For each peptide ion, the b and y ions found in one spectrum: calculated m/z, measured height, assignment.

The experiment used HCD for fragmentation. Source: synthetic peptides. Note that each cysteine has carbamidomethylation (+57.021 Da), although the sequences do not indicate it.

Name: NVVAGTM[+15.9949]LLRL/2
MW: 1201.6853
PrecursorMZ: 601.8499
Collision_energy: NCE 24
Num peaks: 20
214.119 999 b2
288.203 180 y2
313.187 619 b3
384.224 190 b4
401.287 50 y3
410.241 20 y7^2
441.246 30 b5
445.760 40 y8^2
495.294 400 y9^2
514.371 40 y4
536.303 100 b10^2
542.293 10 b6
544.828 20 y10^2
661.407 40 y5
762.454 60 y6
802.413 20 b8
819.476 440 y7
890.513 739 y8
915.497 40 b9
989.581 699 y9

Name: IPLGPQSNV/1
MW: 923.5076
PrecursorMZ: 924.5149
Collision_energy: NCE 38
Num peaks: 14
211.144 999 b2
232.129 133 y2
319.161 102 y3
324.228 122 b3
381.250 571 b4
447.220 102 y4
478.302 61 b5
544.273 938 y5
601.294 357 y6
606.361 92 b6
693.393 20 b7
714.378 71 y7
807.436 31 b8
811.431 387 y8

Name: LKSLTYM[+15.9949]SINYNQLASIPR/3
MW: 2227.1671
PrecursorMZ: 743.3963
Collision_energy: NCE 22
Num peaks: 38
175.119 20 y1
242.186 61 b2
272.172 336 y2
329.218 10 b3
385.256 92 y3
392.737 31 y7^2
427.228 20 b7^2
442.302 31 b4
449.759 41 y8^2
470.744 20 b8^2
472.288 377 y4
527.286 20 b9^2
531.291 51 y9^2
543.325 999 y5
584.308 61 b10^2
588.312 41 y10^2
656.409 581 y6
665.839 61 b11^2
706.413 41 b6
722.861 133 b12^2
761.888 31 y13^2
784.468 224 y7
786.890 316 b13^2
843.432 184 b14^2
853.449 71 b7
878.951 51 b15^2
893.943 10 y15^2
898.510 204 y8
922.467 51 b16^2
940.481 61 b8
979.009 10 b17^2
994.001 10 y17^2
1053.565 92 b9
1061.574 82 y9
1167.608 92 b10
1175.617 143 y10
1330.671 41 b11
1444.714 41 b12

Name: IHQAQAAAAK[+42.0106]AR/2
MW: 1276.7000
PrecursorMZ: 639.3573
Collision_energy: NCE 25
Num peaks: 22
175.119 40 y1
246.156 30 y2
251.150 829 b2
379.209 390 b3
416.262 50 y3
450.246 160 b4
487.299 80 y4
514.286 70 y10^2
558.336 110 y5
578.305 140 b5
582.815 659 y11^2
629.373 180 y6
649.342 130 b6
700.410 240 y7
720.379 80 b7
791.416 40 b8
828.469 240 y8
862.453 40 b9
899.506 539 y9
1027.564 999 y10
1032.558 30 b10
1103.596 10 b11

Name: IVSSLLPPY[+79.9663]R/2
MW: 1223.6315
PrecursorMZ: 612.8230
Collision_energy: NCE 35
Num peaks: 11
175.119 110 y1
213.160 100 b2
300.192 10 b3
387.224 30 b4
500.308 10 b5
515.201 70 y3
612.254 999 y4
725.338 200 y5
838.422 20 y6
925.454 30 y7
1012.486 160 y8

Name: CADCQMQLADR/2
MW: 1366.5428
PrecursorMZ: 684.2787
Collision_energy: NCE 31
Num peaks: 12
175.119 999 y1
232.075 859 b2
290.146 380 y2
347.102 829 b3
361.183 899 y3
474.267 689 y4
507.133 80 b4
602.326 699 y5
733.366 599 y6
861.425 370 y7
1021.455 260 y8
1136.482 230 y9

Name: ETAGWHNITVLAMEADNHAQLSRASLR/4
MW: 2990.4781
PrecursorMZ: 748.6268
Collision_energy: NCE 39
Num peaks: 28
175.119 889 y1
231.098 120 b2
268.168 300 y7^3
288.203 100 y2
302.135 260 b3
359.156 90 b4
375.235 100 y3
446.272 180 y4
455.214 70 b8^2
456.576 50 y12^3
501.296 70 y9^2
569.826 170 y10^2
626.847 999 y11^2
682.294 170 b6
684.361 180 y12^2
719.879 370 y13^2
784.400 390 y14^2
796.337 200 b7
849.921 220 y15^2
878.450 80 y23^3
885.439 280 y16^2
909.421 140 b8
941.981 100 y17^2
991.515 80 y18^2
1010.469 150 b9
1109.537 110 b10
1222.621 70 b11
1293.659 140 b12

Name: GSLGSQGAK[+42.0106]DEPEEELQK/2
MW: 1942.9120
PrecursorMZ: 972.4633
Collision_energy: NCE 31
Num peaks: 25
147.113 90 y1
258.145 140 b3
275.171 110 y2
315.166 110 b4
388.255 160 y3
402.198 90 b5
472.228 20 b10^2
517.298 220 y4
530.257 70 b6
646.341 180 y5
658.315 60 b8
771.868 20 y13^2
775.383 30 y6
815.384 30 y14^2
828.421 20 b9
872.436 999 y7
943.448 40 b10
1001.479 370 y8
1072.491 30 b11
1116.505 470 y9
1286.611 440 y10
1357.648 210 y11
1414.670 609 y12
1542.728 30 y13
1629.760 130 y14

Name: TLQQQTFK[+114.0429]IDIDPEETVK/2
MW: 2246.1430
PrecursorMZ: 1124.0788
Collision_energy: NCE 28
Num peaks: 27
147.113 30 y1
215.139 50 b2
246.181 50 y2
343.198 100 b3
347.229 100 y3
471.256 90 b4
476.271 70 y4
599.315 110 b5
700.362 110 b6
702.367 999 y6
817.394 360 y7
847.431 70 b7
930.478 220 y8
952.984 110 y15^2
1001.492 40 b16^2
1017.013 100 y16^2
1045.505 609 y9
1089.569 150 b8
1158.589 480 y10
1202.653 160 b9
1317.680 70 b10
1400.727 230 y11
1430.764 70 b11
1545.791 150 b12
1547.795 220 y12
1648.843 210 y13
1776.901 50 y14

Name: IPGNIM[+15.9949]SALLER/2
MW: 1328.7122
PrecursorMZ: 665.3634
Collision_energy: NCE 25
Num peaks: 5
382.208 40 b4
608.821 999 y11^2
688.399 40 y6
835.434 80 y7
1119.583 40 y10

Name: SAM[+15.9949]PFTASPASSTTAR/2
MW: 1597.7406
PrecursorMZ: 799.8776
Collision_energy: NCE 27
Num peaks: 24
159.076 50 b2
175.119 20 y1
246.156 10 y2
306.112 330 b3
347.204 10 y3
395.706 10 y8^2
403.165 20 b4
448.251 20 y4
535.283 40 y5
550.233 80 b5
598.799 20 y12^2
622.315 40 y6
647.325 729 y13^2
651.281 90 b6
693.353 20 y7
720.843 350 y14^2
722.318 70 b7
790.405 589 y8
809.350 60 b8
877.437 490 y9
948.474 380 y10
1049.522 350 y11
1196.591 70 y12
1293.643 999 y13

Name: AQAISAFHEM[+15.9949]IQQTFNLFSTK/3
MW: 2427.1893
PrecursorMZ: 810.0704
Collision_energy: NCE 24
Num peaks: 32
200.103 549 b2
248.160 11 y2
271.140 384 b3
335.193 77 y3
384.224 66 b4
471.256 11 b5
482.261 55 y4
543.285 11 y9^2
551.753 22 b10^2
595.345 22 y5
608.295 11 b11^2
672.324 33 b12^2
709.388 55 y6
736.354 33 b13^2
786.877 22 b14^2
856.456 77 y7
870.425 55 y14^2
917.433 11 b16^2
943.959 77 y15^2
957.504 121 y8
973.975 22 b17^2
979.477 99 y16^2
1022.993 582 y17^2
1079.536 384 y18^2
1085.563 132 y9
1102.499 33 b10
1115.054 999 y19^2
1213.621 55 y10
1215.583 44 b11
1326.705 11 y11
1343.641 22 b12
1602.783 22 y13